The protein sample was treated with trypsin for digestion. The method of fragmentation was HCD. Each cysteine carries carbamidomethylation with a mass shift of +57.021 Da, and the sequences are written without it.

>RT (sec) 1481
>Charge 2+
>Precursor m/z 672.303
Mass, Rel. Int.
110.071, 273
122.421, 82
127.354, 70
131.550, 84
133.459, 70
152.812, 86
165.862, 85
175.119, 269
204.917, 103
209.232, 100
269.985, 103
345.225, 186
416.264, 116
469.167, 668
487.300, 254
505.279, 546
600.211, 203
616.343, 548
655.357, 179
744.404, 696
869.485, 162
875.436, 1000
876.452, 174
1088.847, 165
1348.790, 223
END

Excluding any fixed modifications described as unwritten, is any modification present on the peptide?
No modifications to list.

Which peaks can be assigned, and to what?
y1 +R (175.119) | y3 +GI (345.225) | y4 +A (416.264) | y5 +A (487.300) | y6 +E (616.343) | y7 +Q (744.404) | y8 +M (875.436) | b4 (469.167) | b5 +M (600.211) | immonium H (110.071)

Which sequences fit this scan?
{"DSEHMQEAAGIR": "99%"}